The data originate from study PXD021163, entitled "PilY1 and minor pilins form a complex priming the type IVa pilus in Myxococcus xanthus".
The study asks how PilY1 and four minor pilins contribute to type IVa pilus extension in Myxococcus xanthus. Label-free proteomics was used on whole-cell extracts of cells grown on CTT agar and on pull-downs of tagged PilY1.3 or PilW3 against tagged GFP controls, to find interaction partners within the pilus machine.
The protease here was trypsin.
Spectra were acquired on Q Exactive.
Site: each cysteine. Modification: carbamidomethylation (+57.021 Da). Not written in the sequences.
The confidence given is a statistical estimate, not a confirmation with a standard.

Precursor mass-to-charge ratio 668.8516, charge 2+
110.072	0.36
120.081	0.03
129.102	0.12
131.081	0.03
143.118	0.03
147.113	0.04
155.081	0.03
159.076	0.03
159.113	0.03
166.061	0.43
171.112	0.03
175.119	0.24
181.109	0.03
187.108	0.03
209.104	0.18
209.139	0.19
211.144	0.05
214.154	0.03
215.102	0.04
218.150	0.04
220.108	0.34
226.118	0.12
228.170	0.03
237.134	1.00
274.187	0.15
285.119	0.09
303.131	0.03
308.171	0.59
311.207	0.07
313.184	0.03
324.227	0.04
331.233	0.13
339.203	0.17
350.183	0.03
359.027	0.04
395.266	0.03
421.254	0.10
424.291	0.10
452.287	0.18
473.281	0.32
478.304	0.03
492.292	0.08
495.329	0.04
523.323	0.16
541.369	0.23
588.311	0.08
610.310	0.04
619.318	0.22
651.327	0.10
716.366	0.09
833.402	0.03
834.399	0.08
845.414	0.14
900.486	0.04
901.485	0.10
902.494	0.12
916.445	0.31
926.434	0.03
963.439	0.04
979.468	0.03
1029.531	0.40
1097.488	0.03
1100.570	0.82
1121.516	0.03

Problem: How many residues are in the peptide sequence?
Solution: The peptide has 13 residues.

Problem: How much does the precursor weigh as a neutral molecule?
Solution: 1335.689 Da [(m/z − 1.00728) × 2].

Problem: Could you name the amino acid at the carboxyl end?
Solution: Arginine, written R.

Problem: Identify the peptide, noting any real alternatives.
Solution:
1. VHALAEQDGGLAR (0.99)

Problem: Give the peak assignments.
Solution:
175.12 y1
473.28 y5
588.31 y6
716.37 y7
845.41 y8
916.45 y9
1029.53 y10
1100.57 y11
619.32 y12^2+
237.13 b2
308.17 b3
421.25 b4
492.29 b5
610.31 y12-H2O^2+
209.14 a2
143.12 int GL-CO
171.11 int GL
181.11 int HA-CO
209.10 int HA
110.07 imm H

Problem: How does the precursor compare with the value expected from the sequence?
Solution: That is an error of -0.6 ppm, since the calculated m/z is 668.8520.

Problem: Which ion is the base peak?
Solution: The ion b2 accounts for m/z 237.134: the first 2 residues (VH), charge 1+.

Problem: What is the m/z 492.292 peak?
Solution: m/z 492.292: b5, the first 5 residues (VHALA), charge 1+.